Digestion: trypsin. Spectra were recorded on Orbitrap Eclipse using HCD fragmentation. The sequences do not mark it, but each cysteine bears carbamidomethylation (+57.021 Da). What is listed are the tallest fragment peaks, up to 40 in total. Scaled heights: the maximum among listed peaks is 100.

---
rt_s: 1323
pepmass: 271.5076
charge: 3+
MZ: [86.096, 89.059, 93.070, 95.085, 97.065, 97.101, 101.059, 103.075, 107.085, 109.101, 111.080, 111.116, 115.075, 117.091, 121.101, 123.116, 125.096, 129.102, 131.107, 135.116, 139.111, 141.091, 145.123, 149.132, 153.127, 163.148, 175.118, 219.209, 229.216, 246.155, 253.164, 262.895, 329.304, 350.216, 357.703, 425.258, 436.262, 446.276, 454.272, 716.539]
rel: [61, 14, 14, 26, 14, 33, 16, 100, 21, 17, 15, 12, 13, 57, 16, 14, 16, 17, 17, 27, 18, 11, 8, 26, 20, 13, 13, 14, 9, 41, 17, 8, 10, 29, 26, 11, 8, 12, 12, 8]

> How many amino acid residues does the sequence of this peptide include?
It has 7 residues.

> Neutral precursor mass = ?
Neutral mass: 811.501 Da; formula: (m/z − 1.00728) × 3.

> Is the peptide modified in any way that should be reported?
Modifications to report: none.

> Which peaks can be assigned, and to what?
86.096 (imm. L/I), 246.155 (y2), 350.216 (y6²⁺), 253.164 (b2-NH3), 175.118 (y1), 454.272 (b4), 436.262 (b4-H2O)

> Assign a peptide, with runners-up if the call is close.
IRPSIAR
Reliability: 98%
Runners-up: -

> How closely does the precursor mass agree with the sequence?
Calculation gives m/z 271.5082, hence an error of -2.3 ppm.

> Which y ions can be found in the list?
y1, y2 and y6.

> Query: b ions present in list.
b4.

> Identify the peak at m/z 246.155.
The identity of the m/z 246.155 peak is y2: the last 2 residues (AR), charge 1+.